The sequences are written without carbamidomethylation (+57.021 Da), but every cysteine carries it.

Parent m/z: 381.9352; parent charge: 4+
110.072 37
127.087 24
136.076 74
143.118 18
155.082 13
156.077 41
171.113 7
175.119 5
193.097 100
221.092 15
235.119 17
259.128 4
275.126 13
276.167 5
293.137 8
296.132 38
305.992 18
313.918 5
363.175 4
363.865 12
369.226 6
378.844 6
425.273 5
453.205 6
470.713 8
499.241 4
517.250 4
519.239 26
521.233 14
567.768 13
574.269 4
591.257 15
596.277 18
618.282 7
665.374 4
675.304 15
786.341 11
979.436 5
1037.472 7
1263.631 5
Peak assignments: imm(H) 110.072, int. GP-CO 127.087, imm(Y) 136.076, int. LG-CO 143.118, int. GP 155.082, y1 156.077, int. LG 171.113, a2 193.097, b2 221.092, int. PH 235.119, y2-H2O 275.126, y2 293.137, int. PHQ 363.175, y10^3 378.844, y8^2 470.713, int. PPHQG 517.250, y9^2 519.239, y4 521.233, y10^2 567.768, y11^2 596.277, y5 618.282, y6 675.304, y7-NH3 786.341, y9 1037.472
Best hit: GYLGPPHQGPPMHH
Conf.: almost certain, 99%
Modified residues: none | Theoretical neutral mass: 1523.7092 Da | Mass error: +1.6 ppm | Explained intensity: 78% | Precursor neutral mass: 1523.712 Da | Residues the ladder does not order: G1-Y2, H7-Q8, P11-M12

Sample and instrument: The sample is from Homo sapiens. Fragmentation was carried out by HCD.